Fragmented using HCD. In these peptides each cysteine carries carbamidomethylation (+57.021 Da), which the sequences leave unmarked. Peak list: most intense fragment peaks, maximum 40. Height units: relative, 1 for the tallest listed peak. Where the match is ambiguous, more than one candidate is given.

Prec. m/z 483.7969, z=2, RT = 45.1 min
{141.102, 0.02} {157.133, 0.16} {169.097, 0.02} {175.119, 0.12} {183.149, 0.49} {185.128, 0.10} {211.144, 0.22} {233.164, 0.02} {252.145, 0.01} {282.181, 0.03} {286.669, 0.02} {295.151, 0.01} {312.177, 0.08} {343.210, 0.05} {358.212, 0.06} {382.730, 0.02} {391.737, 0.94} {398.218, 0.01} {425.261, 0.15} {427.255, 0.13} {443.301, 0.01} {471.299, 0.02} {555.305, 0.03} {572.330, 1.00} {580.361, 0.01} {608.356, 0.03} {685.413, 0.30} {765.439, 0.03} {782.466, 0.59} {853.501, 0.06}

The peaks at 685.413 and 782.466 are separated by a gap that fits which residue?
The step is 97.053; proline (P) has residue mass 97.053 and matches it.

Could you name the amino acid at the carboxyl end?
Arginine, written R.

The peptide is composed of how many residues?
Residues: 8.

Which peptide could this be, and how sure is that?
IAPIFLHR [99%]

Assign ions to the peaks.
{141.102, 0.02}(int. AP-28) {157.133, 0.16}(a(2)) {169.097, 0.02}(int. AP) {175.119, 0.12}(y(1)) {183.149, 0.49}(int. PI-28) {185.128, 0.10}(b(2)) {211.144, 0.22}(int. PI) {233.164, 0.02}(unassigned) {252.145, 0.01}(unassigned) {282.181, 0.03}(b(3)) {286.669, 0.02}(y(4)(2+)) {295.151, 0.01}(y(2)-17) {312.177, 0.08}(y(2)) {343.210, 0.05}(y(5)(2+)) {358.212, 0.06}(int. PIF) {382.730, 0.02}(unassigned) {391.737, 0.94}(y(6)(2+)) {398.218, 0.01}(int. FLH) {425.261, 0.15}(y(3)) {427.255, 0.13}(y(7)(2+)) {443.301, 0.01}(unassigned) {471.299, 0.02}(int. PIFL) {555.305, 0.03}(y(4)-17) {572.330, 1.00}(y(4)) {580.361, 0.01}(unassigned) {608.356, 0.03}(int. PIFLH) {685.413, 0.30}(y(5)) {765.439, 0.03}(y(6)-17) {782.466, 0.59}(y(6)) {853.501, 0.06}(y(7))